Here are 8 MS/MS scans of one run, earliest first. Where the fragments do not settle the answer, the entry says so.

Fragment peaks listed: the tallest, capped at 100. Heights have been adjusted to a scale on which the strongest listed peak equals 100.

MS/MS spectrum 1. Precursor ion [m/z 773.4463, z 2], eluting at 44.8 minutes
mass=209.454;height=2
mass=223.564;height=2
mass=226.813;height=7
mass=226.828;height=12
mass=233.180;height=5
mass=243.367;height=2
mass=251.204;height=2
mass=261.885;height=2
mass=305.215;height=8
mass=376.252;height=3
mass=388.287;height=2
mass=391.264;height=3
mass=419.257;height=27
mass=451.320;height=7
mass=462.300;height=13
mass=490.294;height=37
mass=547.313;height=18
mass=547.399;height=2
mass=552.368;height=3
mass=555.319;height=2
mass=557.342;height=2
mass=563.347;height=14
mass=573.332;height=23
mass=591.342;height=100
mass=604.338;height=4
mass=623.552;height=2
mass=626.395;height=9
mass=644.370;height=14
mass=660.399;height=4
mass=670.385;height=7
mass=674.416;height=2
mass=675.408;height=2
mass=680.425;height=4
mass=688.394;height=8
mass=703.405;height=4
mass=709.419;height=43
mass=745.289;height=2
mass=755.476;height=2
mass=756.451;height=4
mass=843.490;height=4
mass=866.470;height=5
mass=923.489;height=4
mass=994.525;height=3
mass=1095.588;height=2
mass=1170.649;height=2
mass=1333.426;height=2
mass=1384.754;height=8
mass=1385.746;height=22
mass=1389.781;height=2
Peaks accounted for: y1 +K[+304.2071] 451.320, y4 +SAA 680.425, y5 +Y 843.490, b2 +[+304.2071]-GQ 490.294, b4 +VN 703.405, b5 +Y 866.470, b8 +SAA 1095.588, a2 462.300, a4 675.408, tag ion 305.215
Shortlist:
1. [+304.2071]-GQVNYSAAK[+304.2071]: tentative, 55%
2. [+304.2071]-FREEQTK[+304.2071]: doubtful, 5%
3. none of these: tentative, 40%

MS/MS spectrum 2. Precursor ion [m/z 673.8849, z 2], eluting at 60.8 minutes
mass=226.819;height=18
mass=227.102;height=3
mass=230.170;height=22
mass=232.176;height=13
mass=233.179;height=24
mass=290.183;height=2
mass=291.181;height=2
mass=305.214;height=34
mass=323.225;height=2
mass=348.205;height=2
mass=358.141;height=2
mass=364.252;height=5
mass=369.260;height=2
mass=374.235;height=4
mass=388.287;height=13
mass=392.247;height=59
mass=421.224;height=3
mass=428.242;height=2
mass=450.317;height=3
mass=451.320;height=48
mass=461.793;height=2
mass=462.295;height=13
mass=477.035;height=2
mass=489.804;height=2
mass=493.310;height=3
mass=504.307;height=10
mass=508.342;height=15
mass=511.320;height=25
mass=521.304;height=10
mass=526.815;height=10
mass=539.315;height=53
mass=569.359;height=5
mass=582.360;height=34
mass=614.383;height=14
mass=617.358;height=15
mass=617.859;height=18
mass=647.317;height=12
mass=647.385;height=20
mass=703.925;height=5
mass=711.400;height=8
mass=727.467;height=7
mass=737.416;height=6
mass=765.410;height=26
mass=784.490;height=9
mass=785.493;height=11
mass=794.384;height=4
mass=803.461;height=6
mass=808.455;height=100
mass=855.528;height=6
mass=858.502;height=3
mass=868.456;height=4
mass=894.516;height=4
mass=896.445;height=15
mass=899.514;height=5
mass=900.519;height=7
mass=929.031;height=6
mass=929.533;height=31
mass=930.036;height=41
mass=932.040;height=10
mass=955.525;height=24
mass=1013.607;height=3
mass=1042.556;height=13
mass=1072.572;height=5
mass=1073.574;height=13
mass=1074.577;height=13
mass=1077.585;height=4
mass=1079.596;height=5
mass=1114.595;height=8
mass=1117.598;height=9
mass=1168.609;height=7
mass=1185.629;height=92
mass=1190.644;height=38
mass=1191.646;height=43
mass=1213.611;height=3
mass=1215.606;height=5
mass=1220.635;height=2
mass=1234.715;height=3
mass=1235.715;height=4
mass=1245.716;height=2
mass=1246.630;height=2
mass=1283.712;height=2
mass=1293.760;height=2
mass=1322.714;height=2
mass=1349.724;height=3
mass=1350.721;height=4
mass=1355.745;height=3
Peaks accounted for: no assignments
Shortlist: no confident match

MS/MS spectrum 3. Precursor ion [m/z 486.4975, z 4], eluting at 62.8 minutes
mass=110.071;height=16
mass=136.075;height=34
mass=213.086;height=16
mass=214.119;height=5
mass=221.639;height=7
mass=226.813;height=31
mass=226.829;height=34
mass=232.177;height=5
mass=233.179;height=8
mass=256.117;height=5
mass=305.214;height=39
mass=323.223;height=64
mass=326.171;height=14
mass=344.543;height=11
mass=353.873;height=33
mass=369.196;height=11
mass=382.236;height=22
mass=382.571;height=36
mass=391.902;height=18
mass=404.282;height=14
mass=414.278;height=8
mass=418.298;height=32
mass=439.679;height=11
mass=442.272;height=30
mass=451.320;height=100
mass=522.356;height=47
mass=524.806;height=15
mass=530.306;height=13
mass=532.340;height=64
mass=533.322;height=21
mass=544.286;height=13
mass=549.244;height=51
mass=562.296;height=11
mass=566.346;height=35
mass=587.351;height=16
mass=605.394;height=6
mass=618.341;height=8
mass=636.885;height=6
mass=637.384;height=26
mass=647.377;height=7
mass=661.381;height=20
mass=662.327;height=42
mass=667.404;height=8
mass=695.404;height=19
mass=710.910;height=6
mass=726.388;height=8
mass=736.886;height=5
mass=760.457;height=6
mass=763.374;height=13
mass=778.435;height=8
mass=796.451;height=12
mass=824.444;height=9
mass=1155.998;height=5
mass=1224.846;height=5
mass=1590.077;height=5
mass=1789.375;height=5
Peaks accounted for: y1 +K[+304.2071] 451.320, y2 +D 566.346, b1 +[+304.2071]-V 404.282, b2 +E 533.322, immonium Y 136.075, tag ion 305.214
Shortlist:
1. [+304.2071]-VENM[+15.9949]EQYYDK[+304.2071]: leaning, 65%
2. none of these: doubtful, 35%

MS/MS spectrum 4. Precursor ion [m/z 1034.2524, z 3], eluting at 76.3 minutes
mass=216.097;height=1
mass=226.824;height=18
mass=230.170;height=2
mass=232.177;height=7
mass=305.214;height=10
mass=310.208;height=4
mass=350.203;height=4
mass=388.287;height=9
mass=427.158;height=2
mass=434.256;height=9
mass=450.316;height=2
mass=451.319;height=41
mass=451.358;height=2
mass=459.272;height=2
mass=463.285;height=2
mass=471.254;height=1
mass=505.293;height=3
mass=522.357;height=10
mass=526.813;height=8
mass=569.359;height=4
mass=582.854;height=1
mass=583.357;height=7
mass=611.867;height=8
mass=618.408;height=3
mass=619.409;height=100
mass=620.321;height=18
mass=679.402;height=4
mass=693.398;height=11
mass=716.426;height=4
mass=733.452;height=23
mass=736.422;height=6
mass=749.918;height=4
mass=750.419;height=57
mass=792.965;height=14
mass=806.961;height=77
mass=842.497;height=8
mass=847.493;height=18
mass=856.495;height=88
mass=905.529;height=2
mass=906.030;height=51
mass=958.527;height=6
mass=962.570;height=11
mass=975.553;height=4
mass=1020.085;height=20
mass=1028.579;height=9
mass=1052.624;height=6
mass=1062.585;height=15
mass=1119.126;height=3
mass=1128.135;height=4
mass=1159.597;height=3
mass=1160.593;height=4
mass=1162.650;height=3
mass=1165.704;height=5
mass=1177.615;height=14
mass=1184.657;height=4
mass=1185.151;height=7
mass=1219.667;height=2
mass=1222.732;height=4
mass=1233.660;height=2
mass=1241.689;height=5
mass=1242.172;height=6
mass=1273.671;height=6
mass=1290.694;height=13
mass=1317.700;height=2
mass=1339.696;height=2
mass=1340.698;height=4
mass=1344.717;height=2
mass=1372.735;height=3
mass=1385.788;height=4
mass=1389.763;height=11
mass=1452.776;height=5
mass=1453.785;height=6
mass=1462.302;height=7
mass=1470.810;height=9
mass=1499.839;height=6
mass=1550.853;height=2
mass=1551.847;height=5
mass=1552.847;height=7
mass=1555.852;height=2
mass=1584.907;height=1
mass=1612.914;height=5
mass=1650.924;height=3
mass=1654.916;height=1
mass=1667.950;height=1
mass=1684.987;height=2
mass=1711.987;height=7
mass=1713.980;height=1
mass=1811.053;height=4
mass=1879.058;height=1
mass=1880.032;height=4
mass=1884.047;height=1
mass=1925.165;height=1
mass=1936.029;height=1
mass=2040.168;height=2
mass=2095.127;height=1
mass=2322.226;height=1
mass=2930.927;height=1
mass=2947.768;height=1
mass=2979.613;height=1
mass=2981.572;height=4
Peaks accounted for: y1 +K[+304.2071] 451.319, y2 +A 522.357, y3 +P 619.409, y3 2+ 310.208, y4 +N 733.452, y5 +N 847.493, y6 +Q 975.553, y7 +S 1062.585, y8 +D 1177.615, y9 +L 1290.694, y10 +V 1389.763, y15 1936.029, b1 +[+304.2071]-E 434.256, b2 +A 505.293, b3 +D 620.321, b4 +K[+304.2071] 1052.624, b4 2+ 526.813, b5 +L 1165.704, b5 2+ 583.357, b6 +G 1222.732, b6 2+ 611.867, b7 +Y 1385.788, b7 2+ 693.398, b8 +N 1499.839, b8 2+ 750.419, b9 +L 1612.914, b9 2+ 806.961, b10 +V 1711.987, b10 2+ 856.495, b11 +V 1811.053, b11 2+ 906.030, b12 2+ +L 962.570, b13 2+ +D 1020.085, b16 2+ +SQN 1184.657, y4-NH3 716.426, y6-NH3 958.527, y8-H2O 1159.597, y8-NH3 1160.593, y9-NH3 1273.671, y10-NH3 1372.735, y11-H2O 1470.810, b15-NH3 2+ 1119.126, precursor-NH3 3+ 1028.579, SQ internal 216.097, tag ion 305.214, b16 2+ isotope 1185.151
Shortlist:
1. [+304.2071]-EADK[+304.2071]LGYNLVVLDSQNNPAK[+304.2071]: confident, 99%
Matched intensity: 79%
Cleavages seen: 19 of 19

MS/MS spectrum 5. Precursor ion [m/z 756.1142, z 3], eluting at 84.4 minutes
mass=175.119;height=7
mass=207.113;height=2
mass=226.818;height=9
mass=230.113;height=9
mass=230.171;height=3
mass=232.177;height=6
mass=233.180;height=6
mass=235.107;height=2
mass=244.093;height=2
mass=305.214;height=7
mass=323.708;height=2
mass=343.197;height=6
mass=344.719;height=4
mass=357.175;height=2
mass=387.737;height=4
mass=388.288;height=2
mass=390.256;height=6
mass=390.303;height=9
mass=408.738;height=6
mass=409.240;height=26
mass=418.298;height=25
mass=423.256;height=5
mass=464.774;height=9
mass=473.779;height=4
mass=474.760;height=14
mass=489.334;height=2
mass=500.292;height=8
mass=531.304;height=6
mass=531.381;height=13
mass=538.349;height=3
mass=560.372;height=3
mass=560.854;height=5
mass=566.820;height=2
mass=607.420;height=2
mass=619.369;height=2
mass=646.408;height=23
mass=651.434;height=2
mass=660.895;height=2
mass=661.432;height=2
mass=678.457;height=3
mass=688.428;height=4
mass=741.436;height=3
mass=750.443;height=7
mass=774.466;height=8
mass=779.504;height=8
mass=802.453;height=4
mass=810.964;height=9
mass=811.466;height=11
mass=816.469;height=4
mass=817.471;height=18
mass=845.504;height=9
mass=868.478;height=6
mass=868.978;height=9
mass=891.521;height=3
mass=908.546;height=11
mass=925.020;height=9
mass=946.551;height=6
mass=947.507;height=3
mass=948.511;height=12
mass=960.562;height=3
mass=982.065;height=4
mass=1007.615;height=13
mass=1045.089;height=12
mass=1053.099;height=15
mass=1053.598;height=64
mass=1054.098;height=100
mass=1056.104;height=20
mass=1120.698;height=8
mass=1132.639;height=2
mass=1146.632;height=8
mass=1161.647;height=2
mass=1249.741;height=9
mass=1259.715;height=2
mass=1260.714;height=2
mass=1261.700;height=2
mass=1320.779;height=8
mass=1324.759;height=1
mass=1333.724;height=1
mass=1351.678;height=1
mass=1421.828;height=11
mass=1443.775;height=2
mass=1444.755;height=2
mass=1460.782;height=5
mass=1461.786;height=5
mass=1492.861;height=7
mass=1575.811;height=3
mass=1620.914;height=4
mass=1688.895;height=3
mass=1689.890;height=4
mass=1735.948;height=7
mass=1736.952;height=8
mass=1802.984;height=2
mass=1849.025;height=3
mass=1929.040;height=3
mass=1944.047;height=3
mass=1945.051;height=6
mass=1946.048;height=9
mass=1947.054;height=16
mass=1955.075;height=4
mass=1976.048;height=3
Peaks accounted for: y1 +R 175.119, y2 +K[+304.2071] 607.420, y3 +A 678.457, y4 +T 779.504, y4 2+ 390.256, y5 +E 908.546, y6 +V 1007.615, y7 +I 1120.698, y7 2+ 560.854, y8 +E 1249.741, y9 +A 1320.779, y9 2+ 660.895, y10 +T 1421.828, y11 +A 1492.861, y12 +Q 1620.914, y12 2+ 810.964, y13 +D 1735.948, y13 2+ 868.478, y14 +I 1849.025, y14 2+ 925.020, b1 +[+304.2071]-L 418.298, b2 +I 531.381, b3 +D 646.408, b4 +Q 774.466, b5 +A 845.504, b6 +T 946.551, b8 +AE 1146.632, b9 +I 1259.715, y3-NH3 661.432, y5-NH3 891.521, y12-NH3 2+ 802.453, a1 390.303, precursor-NH3 3+ 750.443, IDQ internal 357.175, tag ion 305.214, y12 2+ isotope 811.466, y13 2+ isotope 868.978, b9 isotope 1260.714, y13 isotope 1736.952
Shortlist:
1. [+304.2071]-LIDQATAEIVETAK[+304.2071]R: confident, 99%
Matched intensity: 37%
Cleavages seen: 14 of 14
Likely co-fragmented peptide: [+304.2071]-LAAQEMLAAYAG (2+, m/z 756.91): b2 489.334, b3 560.372, b4 688.428, b5 817.471, b6 948.511, b8 1132.639

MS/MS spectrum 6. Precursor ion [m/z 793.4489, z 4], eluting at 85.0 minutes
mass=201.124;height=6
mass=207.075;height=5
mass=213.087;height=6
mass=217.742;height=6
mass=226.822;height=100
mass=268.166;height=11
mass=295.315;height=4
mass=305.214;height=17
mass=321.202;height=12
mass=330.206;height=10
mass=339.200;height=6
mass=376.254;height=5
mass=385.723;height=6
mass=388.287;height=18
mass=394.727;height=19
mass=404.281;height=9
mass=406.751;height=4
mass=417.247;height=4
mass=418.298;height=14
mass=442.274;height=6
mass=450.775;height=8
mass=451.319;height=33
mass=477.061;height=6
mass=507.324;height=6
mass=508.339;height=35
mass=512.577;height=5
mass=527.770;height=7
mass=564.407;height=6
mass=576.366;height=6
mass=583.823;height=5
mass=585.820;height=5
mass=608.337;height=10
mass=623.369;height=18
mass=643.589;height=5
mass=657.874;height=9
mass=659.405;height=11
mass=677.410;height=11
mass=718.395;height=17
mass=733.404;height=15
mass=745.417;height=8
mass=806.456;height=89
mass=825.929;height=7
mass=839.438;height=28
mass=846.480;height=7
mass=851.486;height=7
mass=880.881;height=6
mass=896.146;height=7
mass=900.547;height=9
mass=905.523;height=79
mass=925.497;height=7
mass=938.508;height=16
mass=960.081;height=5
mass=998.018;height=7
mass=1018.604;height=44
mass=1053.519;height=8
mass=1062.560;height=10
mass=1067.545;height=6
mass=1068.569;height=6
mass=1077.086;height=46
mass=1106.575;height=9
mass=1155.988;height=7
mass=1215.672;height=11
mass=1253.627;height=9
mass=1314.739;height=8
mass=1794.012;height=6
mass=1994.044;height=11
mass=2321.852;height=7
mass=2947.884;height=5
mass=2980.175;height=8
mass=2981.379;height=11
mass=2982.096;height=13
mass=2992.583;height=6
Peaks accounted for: y1 +K[+304.2071] 451.319, y2 +G 508.339, y3 +D 623.369, y5 +SE 839.438, y6 +V 938.508, y7 +E 1067.545, y8 +W 1253.627, y14 2+ 1077.086, y14 3+ 718.395, b1 +[+304.2071]-I 418.298, b3 +GT 576.366, b4 +T 677.410, b5 +E 806.456, b6 +V 905.523, b7 +I 1018.604, y14-NH3 2+ 1068.569, b4-H2O 659.405, IPG internal 268.166, PGLA internal 339.200, PGLAEK[+304.2071] internal 900.547, tag ion 305.214
Shortlist:
1. [+304.2071]-IGTTEVIPGLAEK[+304.2071]WEVSEDGK[+304.2071]: confident, 99%
Matched intensity: 51%
Cleavages seen: 13 of 20

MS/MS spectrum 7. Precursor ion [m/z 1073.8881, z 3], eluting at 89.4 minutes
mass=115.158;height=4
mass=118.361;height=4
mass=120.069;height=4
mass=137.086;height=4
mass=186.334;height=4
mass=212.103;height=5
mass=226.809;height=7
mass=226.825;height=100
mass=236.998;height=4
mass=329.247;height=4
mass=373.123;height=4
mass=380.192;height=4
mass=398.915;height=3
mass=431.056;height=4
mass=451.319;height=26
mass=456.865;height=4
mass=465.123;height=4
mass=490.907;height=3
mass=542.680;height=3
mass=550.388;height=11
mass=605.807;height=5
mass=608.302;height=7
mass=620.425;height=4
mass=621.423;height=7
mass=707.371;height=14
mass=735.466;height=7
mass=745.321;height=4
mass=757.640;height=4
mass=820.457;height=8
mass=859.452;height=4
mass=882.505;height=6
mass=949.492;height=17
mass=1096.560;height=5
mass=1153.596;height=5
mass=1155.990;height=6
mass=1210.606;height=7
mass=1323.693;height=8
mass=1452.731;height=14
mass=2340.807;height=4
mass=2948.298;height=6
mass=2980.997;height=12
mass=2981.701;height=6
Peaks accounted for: y1 +K[+304.2071] 451.319, y2 +V 550.388, y3 +A 621.423, y4 +N 735.466, y5 +M[+15.9949] 882.505, b3 +[+304.2071]-GMD 608.302, b4 +V 707.371, b5 +L 820.457, b6 +E 949.492, b7 +F 1096.560, b8 +G 1153.596, b9 +G 1210.606, b10 +I 1323.693, b11 +E 1452.731, PNPA internal 380.192
Shortlist:
1. [+304.2071]-GMDVLEFGGIEPNPAYETLM[+15.9949]NAVK[+304.2071]: confident, 99%
Matched intensity: 40%
Cleavages seen: 14 of 23

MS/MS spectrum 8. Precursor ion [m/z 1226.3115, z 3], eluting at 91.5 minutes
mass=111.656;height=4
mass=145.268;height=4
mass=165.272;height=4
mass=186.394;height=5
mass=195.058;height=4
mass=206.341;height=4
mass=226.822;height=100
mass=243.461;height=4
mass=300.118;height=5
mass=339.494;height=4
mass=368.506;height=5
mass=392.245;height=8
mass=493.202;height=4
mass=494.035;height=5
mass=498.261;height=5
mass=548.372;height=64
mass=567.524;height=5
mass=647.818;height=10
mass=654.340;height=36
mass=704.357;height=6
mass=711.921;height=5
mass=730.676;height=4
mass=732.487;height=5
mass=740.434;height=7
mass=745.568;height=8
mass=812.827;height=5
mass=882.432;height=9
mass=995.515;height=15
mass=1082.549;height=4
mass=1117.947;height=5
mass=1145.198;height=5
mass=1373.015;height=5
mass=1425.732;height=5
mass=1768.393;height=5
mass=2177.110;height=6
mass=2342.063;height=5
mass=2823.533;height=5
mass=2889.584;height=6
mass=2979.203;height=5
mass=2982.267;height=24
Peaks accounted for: y2 +PK[+304.2071] 548.372, y4 +AI 732.487, y10 2+ 711.921, y11 2+ +G 740.434, b1 +[+304.2071]-S 392.245, b3 +FD 654.340, b5 +PM 882.432, b6 +I 995.515, b7 +S 1082.549, b10 +ETL 1425.732
Shortlist:
1. [+304.2071]-SFDPMISETLVEVMNAEGPQLHTNAIPK[+304.2071]: fairly confident, 90%
Matched intensity: 37%
Cleavages seen: 10 of 27

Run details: Protease used: trypsin. Note that the instrument was Orbitrap Fusion Lumos.